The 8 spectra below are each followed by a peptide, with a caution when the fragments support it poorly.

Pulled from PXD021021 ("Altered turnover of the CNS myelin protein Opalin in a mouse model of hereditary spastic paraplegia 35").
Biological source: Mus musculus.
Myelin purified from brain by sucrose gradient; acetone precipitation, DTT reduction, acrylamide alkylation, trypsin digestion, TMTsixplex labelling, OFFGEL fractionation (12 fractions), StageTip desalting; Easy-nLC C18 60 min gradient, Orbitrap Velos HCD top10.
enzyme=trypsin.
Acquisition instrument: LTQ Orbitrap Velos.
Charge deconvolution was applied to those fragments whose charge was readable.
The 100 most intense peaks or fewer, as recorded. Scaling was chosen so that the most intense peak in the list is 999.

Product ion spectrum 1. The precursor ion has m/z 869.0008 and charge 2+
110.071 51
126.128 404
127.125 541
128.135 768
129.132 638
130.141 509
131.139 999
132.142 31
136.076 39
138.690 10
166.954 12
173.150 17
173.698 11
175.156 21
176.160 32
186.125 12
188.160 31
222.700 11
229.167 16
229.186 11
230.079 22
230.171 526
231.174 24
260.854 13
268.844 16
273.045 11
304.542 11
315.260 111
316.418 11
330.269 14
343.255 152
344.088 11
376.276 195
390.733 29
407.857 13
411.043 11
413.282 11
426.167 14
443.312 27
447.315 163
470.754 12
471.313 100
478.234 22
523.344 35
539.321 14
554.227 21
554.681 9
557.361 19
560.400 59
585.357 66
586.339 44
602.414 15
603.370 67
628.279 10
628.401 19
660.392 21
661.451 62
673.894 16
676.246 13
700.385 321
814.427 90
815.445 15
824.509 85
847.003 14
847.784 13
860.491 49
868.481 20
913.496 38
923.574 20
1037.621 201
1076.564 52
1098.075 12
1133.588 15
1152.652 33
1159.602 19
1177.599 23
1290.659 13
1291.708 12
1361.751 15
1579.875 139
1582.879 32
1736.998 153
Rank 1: [+229.1629]-LQNN[+0.9840]NVYTIAK[+229.1629]
Posterior probability: 99%
Peak labels:
126.128 reporter ion
127.125 reporter ion
128.135 reporter ion
129.132 reporter ion
130.141 reporter ion
131.139 reporter ion
132.142 reporter ion isotope
136.076 imm Y
230.079 internal NN[+0.9840]
230.171 cleaved tag
231.174 cleaved tag isotope
315.260 a1
343.255 b1
376.276 y1
447.315 y2
471.313 b2
478.234 internal NVYT
557.361 a3
560.400 y3
585.357 b3
661.451 y4
700.385 b4
814.427 b5
824.509 y5
860.491 parent-NH3++
913.496 b6
923.574 y6
1037.621 y7
1076.564 b7
1152.652 y8
1159.602 b8-H2O
1177.599 b8
1736.998 parent

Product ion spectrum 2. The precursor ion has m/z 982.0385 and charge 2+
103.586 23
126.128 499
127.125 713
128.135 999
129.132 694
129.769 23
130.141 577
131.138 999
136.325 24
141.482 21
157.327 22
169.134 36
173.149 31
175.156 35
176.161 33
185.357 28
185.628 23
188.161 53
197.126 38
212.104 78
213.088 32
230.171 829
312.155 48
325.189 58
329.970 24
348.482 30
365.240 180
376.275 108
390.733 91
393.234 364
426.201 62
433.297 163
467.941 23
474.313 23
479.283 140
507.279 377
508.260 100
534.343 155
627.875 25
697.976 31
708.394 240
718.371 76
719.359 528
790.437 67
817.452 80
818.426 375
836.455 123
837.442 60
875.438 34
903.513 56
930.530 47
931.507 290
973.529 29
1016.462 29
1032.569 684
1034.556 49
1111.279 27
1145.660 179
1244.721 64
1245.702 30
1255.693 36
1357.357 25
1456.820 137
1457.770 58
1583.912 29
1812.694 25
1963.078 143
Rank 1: [+229.1629]-YNPN[+0.9840]VLPVQC[+71.0371]TGK[+229.1629]
Posterior probability: 95%
Peak labels:
126.128 reporter ion
127.125 reporter ion
128.135 reporter ion
129.132 reporter ion
130.141 reporter ion
131.138 reporter ion
212.104 internal NP
213.088 internal PN[+0.9840]
230.171 cleaved tag
312.155 internal PN[+0.9840]V
325.189 internal PVQ
365.240 a1
376.275 y1
393.234 b1
426.201 internal NPN[+0.9840]V
433.297 y2
479.283 a2
507.279 b2
534.343 y3
708.394 y4
719.359 b4
790.437 a5
818.426 b5
836.455 y5
903.513 a6
931.507 b6
973.529 parent-NH3++
1032.569 y7
1145.660 y8
1244.721 y9
1255.693 b9
1456.820 y11
1963.078 parent

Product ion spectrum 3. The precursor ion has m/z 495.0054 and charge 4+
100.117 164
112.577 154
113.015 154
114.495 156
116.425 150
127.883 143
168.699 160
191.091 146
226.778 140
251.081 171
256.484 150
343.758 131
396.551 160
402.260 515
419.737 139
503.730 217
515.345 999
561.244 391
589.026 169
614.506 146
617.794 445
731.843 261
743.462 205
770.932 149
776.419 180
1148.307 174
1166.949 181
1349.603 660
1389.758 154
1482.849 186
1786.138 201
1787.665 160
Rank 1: [+229.1629]-ATIIDLDAHQGN[+0.9840]GHER
Posterior probability: 80%
Other contenders: [+229.1629]-ATIIDLDAHQ[+0.9840]GNGHER 5%; something unlisted 15%
The fragments leave the site open.
Peak labels (first sequence):
402.260 b2
503.730 y9++
515.345 b3
561.244 y10++
617.794 y11++
731.843 y13++
743.462 b5
1349.603 y12

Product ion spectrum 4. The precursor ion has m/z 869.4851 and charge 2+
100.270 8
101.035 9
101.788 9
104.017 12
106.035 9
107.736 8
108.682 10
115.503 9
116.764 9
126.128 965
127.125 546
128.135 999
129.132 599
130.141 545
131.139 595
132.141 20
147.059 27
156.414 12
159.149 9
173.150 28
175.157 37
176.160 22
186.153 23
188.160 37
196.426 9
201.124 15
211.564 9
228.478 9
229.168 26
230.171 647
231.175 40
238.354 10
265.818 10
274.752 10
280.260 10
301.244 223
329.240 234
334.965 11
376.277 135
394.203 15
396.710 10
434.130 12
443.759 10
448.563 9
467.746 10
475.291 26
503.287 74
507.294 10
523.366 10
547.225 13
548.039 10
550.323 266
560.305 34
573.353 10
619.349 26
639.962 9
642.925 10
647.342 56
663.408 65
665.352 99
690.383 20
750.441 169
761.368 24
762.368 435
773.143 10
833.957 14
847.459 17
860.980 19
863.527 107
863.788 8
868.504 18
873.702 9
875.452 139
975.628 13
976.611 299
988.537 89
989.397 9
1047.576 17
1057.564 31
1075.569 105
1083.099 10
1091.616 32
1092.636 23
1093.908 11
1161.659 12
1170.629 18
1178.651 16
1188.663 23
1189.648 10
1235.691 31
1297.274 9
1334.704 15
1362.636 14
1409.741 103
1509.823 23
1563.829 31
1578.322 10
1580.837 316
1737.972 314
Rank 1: [+229.1629]-VC[+71.0371]GSN[+0.9840]LLSIC[+71.0371]K[+229.1629]
Posterior probability: 99%
Peak labels:
126.128 reporter ion
127.125 reporter ion
128.135 reporter ion
129.132 reporter ion
130.141 reporter ion
131.139 reporter ion
132.141 reporter ion isotope
201.124 internal LS
230.171 cleaved tag
231.175 cleaved tag isotope
301.244 a1
329.240 b1
376.277 y1
475.291 a2
503.287 b2
550.323 y2
560.305 b3
619.349 a4
647.342 b4
663.408 y3
750.441 y4
762.368 b5
847.459 a6
860.980 parent-NH3++
863.527 y5
875.452 b6
976.611 y6
988.537 b7
1047.576 a8
1057.564 b8-H2O
1075.569 b8
1188.663 b9
1235.691 y9
1409.741 y10
1737.972 parent

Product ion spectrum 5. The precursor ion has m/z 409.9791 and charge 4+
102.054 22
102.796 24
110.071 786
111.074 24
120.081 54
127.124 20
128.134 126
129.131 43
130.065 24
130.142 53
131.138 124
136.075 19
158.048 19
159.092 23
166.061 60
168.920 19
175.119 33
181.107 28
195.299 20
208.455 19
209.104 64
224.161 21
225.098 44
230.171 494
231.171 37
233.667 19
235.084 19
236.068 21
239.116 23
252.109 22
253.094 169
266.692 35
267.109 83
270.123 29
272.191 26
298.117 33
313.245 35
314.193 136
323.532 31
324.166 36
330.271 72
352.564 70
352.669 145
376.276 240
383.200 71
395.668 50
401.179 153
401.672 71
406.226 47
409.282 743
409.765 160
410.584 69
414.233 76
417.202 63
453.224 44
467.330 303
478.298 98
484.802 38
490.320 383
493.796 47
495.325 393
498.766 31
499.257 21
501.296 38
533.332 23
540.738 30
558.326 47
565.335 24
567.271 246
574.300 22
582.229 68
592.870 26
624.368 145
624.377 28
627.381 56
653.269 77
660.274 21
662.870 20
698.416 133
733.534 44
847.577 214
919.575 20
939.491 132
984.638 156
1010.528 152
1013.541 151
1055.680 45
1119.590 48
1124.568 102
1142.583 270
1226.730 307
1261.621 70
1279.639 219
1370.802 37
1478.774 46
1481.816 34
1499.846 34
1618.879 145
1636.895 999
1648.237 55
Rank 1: K[+229.1629]HEWEAHNK[+229.1629]
Posterior probability: 90%
Other contenders: [+229.1629]-KHEWEAHNK[+229.1629] 5%
The fragments leave the site open.
Peak labels (first sequence):
102.054 imm E
110.071 imm H
111.074 imm H isotope
127.124 reporter ion
128.134 reporter ion
129.131 reporter ion
130.142 reporter ion
131.138 reporter ion
159.092 imm W
181.107 internal AH-CO
209.104 internal AH
230.171 cleaved tag
231.171 cleaved tag isotope
239.116 internal HE-CO
252.109 internal HN
267.109 internal HE
314.193 y3++
330.271 a1
376.276 y1
383.200 b7+++
414.233 y5++
467.330 a2
478.298 b2-NH3
490.320 y2
495.325 b2
574.300 b7++
582.229 internal HEWE
624.368 b3
627.381 y3
698.416 y4
939.491 b5
1010.528 b6
1013.541 y6
1124.568 y7-H2O
1142.583 y7
1261.621 b8
1279.639 y8
1636.895 parent

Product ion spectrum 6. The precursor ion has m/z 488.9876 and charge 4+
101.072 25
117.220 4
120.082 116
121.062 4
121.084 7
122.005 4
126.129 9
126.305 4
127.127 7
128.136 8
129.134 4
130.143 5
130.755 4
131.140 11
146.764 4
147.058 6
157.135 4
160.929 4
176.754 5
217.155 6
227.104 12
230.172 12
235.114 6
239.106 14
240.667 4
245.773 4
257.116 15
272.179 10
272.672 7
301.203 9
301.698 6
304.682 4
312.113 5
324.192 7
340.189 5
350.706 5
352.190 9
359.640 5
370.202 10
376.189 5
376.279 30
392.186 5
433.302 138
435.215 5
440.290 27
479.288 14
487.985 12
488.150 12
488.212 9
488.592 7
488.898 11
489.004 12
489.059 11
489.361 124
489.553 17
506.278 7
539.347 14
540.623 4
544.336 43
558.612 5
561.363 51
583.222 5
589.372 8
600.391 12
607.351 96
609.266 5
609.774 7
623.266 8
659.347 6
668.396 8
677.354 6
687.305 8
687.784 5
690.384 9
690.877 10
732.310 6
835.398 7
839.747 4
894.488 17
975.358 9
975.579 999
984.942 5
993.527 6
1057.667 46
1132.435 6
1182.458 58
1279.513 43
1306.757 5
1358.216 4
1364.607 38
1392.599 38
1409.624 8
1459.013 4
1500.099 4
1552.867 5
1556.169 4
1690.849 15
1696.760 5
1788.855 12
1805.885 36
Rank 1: FDC[+71.0371]HYC[+71.0371]RDPLQGK[+229.1629]
Posterior probability: 99%
Peak labels:
101.072 imm Q
120.082 imm F
121.084 imm F isotope
126.129 reporter ion
127.127 reporter ion
128.136 reporter ion
129.134 reporter ion
130.143 reporter ion
131.140 reporter ion
217.155 y2++
230.172 cleaved tag
272.672 y3-NH3++
376.279 y1
433.302 y2
506.278 y10+++
544.336 y3-NH3
561.363 y3
583.222 b8-NH3++
1182.458 b8
1279.513 b9
1364.607 a10
1392.599 b10
1690.849 y11
1788.855 y12-NH3
1805.885 y12

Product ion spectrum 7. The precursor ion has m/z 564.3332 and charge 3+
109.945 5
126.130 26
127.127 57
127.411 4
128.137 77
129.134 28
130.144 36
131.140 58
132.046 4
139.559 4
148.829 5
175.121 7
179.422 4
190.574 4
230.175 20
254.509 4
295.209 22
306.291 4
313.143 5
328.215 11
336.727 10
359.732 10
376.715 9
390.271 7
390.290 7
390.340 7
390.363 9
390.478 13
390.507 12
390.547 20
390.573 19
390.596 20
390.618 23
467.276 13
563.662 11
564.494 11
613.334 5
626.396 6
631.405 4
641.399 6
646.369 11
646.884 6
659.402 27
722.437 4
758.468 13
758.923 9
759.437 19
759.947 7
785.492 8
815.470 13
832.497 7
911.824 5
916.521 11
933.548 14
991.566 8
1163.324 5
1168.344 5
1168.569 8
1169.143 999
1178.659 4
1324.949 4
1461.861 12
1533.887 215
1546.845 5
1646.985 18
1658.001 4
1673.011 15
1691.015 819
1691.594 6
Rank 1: [+229.1629]-GLSATVTGGQ[+0.9840]K[+229.1629]GR
Posterior probability: 85%
Other contenders: something unlisted 15%
Peak labels:
126.130 reporter ion
127.127 reporter ion
128.137 reporter ion
129.134 reporter ion
130.144 reporter ion
131.140 reporter ion
175.121 y1
230.175 cleaved tag
295.209 y3++
359.732 y4++
467.276 y7++
631.405 a5
641.399 b5-H2O
646.369 y11++
659.402 b5
758.468 b6
815.470 y6-NH3
832.497 y6
916.521 y7-NH3
933.548 y7
1691.015 parent

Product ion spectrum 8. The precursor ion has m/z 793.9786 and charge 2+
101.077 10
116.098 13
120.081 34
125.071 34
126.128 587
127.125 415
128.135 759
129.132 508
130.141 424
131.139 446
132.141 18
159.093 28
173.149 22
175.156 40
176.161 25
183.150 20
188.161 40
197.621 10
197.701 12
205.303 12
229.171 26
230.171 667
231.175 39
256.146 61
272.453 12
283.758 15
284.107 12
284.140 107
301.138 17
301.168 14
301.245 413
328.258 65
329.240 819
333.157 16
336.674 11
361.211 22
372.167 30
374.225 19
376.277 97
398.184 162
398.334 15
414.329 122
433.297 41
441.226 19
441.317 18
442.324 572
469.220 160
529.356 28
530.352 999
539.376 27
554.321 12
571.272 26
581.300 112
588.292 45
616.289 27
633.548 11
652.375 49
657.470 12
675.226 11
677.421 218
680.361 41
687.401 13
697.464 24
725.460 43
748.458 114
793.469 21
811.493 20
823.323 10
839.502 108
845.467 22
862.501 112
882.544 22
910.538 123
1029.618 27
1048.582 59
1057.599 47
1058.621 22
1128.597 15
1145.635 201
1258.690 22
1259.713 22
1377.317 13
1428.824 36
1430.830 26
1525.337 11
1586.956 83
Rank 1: [+229.1629]-VLPWNAFPGK[+229.1629]
Posterior probability: 99%
Peak labels:
120.081 imm F
126.128 reporter ion
127.125 reporter ion
128.135 reporter ion
129.132 reporter ion
130.141 reporter ion
131.139 reporter ion
132.141 reporter ion isotope
159.093 imm W
230.171 cleaved tag
231.175 cleaved tag isotope
256.146 internal PW-CO
284.140 internal PW
301.245 a1
329.240 b1
333.157 internal NAF
372.167 internal WNA
376.277 y1
398.184 internal PWN
414.329 a2
433.297 y2
442.324 b2
469.220 internal PWNA
530.352 y3
539.376 b3
616.289 internal PWNAF
677.421 y4
697.464 a4
725.460 b4
748.458 y5
839.502 b5
845.467 y6-NH3
862.501 y6
882.544 a6
910.538 b6
1029.618 a7
1048.582 y7
1057.599 b7
1145.635 y8
1586.956 parent